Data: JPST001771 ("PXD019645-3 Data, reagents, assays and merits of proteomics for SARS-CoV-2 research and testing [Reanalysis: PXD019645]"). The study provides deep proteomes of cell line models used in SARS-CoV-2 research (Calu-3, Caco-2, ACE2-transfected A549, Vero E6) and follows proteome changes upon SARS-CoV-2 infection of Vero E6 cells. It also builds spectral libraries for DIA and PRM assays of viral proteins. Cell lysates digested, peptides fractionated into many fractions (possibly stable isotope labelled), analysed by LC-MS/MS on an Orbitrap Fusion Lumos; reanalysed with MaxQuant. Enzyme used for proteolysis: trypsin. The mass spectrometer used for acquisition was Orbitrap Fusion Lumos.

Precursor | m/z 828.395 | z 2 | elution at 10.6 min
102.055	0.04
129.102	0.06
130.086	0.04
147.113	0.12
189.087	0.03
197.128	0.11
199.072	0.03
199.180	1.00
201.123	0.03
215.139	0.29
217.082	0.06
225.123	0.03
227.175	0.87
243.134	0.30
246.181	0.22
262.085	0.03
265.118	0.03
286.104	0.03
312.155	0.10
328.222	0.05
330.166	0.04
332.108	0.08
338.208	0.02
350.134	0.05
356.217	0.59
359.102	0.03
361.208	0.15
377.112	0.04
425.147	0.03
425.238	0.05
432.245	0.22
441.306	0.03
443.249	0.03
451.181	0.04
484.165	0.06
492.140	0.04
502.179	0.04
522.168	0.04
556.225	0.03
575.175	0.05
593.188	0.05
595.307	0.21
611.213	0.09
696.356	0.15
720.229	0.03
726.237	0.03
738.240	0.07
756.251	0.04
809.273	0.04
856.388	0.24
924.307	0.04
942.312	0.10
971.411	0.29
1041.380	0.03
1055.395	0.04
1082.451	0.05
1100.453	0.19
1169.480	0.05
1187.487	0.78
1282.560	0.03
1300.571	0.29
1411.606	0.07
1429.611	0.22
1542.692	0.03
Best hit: ILEISEDC[+57.0215]TYADVK, confident
Chemical formula: C71H114N16O27S | Calculated mass: 1654.7760 Da | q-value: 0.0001 | Precursor neutral mass: 1654.775 Da | Order taken from the database: none
Annotation: 147.113 = y1+, 246.181 = y2+, 361.208 = y3+, 432.245 = y4+, 595.307 = y5+, 696.356 = y6+, 856.388 = y7+, 971.411 = y8+, 1100.453 = y9+, 1187.487 = y10+, 1300.571 = y11+, 1429.611 = y12+, 1542.692 = y13+, 227.175 = b2+, 356.217 = b3+, 129.102 = y1-H2O+, 130.086 = y1-NH3+, 1082.451 = y9-H2O+, 1169.480 = y10-H2O+, 1282.560 = y11-H2O+, 1411.606 = y12-H2O+, 338.208 = b3-H2O+, 199.180 = a2+, 328.222 = a3+, 189.087 = internal SE-CO, 199.072 = internal SE-H2O, 201.123 = internal IS, 215.139 = internal LE-CO, 217.082 = internal SE, 225.123 = internal LE-H2O, 243.134 = internal LE, 262.085 = internal C[+57.0215]T, 265.118 = internal TY, 312.155 = internal EIS-H2O, 330.166 = internal EIS, 332.108 = internal SED, 350.134 = internal YAD, 359.102 = internal DC[+57.0215]T-H2O, 377.112 = internal DC[+57.0215]T, 425.147 = internal C[+57.0215]TY, 443.249 = internal LEIS, 451.181 = internal TYAD, 492.140 = internal SEDC[+57.0215], 102.055 = E immonium